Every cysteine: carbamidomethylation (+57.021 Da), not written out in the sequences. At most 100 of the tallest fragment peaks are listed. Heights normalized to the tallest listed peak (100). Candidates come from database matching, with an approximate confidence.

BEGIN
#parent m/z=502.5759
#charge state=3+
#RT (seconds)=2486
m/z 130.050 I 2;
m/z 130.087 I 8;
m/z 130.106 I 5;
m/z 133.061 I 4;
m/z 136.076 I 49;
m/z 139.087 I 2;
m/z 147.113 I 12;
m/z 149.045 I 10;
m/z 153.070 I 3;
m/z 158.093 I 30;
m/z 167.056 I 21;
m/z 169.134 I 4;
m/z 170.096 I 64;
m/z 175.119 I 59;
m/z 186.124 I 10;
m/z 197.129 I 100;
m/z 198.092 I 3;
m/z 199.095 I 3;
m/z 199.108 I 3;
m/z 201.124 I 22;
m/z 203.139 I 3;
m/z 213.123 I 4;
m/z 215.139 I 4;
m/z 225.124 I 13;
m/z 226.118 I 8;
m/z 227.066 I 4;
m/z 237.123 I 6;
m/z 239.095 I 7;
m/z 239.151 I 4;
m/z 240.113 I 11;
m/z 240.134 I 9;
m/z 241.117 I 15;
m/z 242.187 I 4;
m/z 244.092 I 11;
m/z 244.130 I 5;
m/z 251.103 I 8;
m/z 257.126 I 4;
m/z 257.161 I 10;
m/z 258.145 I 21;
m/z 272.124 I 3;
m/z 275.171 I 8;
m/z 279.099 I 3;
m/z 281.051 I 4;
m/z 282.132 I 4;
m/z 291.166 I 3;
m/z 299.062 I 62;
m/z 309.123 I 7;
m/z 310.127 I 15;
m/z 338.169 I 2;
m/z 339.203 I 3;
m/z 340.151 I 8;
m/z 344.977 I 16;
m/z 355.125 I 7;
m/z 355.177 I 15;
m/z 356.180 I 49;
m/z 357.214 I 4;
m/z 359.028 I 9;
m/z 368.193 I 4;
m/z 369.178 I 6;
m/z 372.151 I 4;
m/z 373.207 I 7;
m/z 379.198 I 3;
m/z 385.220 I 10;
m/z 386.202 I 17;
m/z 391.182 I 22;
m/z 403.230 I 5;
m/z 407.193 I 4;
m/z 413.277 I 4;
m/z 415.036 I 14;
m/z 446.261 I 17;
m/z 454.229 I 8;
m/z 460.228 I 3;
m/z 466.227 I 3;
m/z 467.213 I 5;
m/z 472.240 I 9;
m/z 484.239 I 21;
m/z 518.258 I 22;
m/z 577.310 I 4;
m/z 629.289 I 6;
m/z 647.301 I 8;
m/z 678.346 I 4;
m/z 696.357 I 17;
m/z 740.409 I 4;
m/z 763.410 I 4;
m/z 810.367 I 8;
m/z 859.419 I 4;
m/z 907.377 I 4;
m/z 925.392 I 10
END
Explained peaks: 147.113 y1+ +K, 275.171 y2+ +Q, 403.230 y3+ +Q, 518.258 y4+ +D, 647.301 y5+ +E, 810.367 y6+ +Y, 925.392 y7+ +D, 225.124 b2+ +[Gln->pyro-Glu]-QI, 340.151 b3+ +D, 291.166 b5++ +LK, 696.357 b6+ +D, 859.419 b7+ +Y, 130.087 y1-NH3+, 257.161 y2-H2O+, 258.145 y2-NH3+, 385.220 y3-H2O+, 386.202 y3-NH3+, 629.289 y5-H2O+, 907.377 y7-H2O+, 678.346 b6-H2O+, 197.129 a2+, 357.214 internal DLK, 372.151 internal DQQ, 407.193 internal KDY, 472.240 internal DLKD, 136.076 Y immonium
Peptide matches: {"[Gln->pyro-Glu]-QIDLKDYEDQQK": "firm"}
Modifications: cyclisation to pyroglutamate on the N-terminus | Formula: C65H100N16O25 | Monoisotopic mass: 1504.7046 Da | Precursor error: +0.9 ppm | Cleavages seen: 9 of 11

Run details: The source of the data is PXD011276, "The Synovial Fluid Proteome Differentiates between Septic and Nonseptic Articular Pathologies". Sample source (organism): Equus caballus. Sample conditions: material: synovial fluid; health: osteoarthritis; extract: ProteoMiner low-abundance protein enrichment, on-bead tryptic digest. Proteolytic enzyme: trypsin. Instrument for these spectra: Q Exactive.